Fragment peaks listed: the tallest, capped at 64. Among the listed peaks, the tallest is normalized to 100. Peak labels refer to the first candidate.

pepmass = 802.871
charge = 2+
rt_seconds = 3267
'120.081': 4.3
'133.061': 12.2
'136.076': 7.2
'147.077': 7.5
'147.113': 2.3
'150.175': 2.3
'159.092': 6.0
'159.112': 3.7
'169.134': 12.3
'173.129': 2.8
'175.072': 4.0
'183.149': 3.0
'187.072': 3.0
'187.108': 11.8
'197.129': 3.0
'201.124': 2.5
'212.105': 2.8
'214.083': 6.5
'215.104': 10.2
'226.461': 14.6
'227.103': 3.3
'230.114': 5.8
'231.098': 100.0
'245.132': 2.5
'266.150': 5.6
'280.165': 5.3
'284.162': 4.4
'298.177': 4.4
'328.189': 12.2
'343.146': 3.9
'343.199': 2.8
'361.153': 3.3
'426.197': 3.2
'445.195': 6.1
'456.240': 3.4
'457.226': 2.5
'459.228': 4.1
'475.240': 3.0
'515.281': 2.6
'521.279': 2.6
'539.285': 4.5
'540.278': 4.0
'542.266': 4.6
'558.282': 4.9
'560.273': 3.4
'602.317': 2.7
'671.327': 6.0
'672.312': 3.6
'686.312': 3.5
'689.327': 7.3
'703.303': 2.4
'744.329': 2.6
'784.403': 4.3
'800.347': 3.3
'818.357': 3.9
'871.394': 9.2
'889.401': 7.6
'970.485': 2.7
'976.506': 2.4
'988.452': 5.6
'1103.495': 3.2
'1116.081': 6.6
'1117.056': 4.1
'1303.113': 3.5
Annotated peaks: [(231.098, "y2"), (187.108, "b2"), (215.104, "int VD"), (871.394, "b8-H2O"), (889.401, "b8"), (689.327, "b6"), (445.195, "b4"), (988.452, "b9"), (280.165, "int SIP-H2O"), (558.282, "b5"), (298.177, "int SIP"), (818.357, "b7"), (159.112, "a2"), (800.347, "b7-H2O"), (1103.495, "b10"), (187.072, "int DA"), (173.129, "int SI-CO"), (201.124, "int SI"), (245.132, "int LM")]
Call: SVEELMEAVDASIPD
How sure: almost certain, 99%
Other candidates: -
Theoretical neutral mass: 1603.7287 Da | Intensity explained: 48% | Measured neutral mass: 1603.727 Da | Peptide ends: one end was not made by the enzyme

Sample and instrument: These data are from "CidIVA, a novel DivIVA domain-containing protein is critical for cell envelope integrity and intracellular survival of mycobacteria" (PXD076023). FLAG immunoprecipitation from cell lysates; reduction with TCEP, alkylation with iodoacetamide, trypsin digestion 16 h at 37 °C, C18 cleanup; LC-MS/MS on Orbitrap, Proteome Discoverer results. Conditions of this sample: organism: Mycobacterium smegmatis; material: cell lysate immunoprecipitate; treatment: anti-FLAG pull-down; time: 12 h growth. Proteolysis: trypsin. For these measurements the instrument was orbitrap and fragmentation was done by HCD.